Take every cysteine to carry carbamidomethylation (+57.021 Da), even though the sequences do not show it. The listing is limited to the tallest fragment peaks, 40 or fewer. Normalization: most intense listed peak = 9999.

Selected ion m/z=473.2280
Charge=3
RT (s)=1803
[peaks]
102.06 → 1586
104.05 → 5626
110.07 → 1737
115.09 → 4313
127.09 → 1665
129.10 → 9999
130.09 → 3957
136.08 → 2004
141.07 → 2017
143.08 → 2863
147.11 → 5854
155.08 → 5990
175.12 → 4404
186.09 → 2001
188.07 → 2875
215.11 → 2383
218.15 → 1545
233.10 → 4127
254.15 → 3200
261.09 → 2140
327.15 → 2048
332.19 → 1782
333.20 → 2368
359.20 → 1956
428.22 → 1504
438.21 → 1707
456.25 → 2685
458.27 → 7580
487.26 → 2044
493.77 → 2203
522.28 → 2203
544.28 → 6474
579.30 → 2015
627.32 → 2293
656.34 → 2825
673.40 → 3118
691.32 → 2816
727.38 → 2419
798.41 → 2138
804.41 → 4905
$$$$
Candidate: MENGPSESKPVSR
Estimated probability: 0.99
Theoretical neutral mass: 1416.6667 Da | Precursor mass error: -3.2 ppm | Bonds covered: 6 of 12
Fragment annotation:
y_4: 458.27
immonium M: 104.05
y_1: 175.12
a_2: 233.10
y_6: 673.40
y_9++: 493.77
y_10++: 522.28
b_2: 261.09
y_11++: 579.30
immonium E: 102.06

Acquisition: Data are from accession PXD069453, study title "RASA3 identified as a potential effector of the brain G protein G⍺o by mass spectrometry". Sample source (organism): Mus musculus. Digestion was done with trypsin. Acquisition instrument: Q Exactive Plus.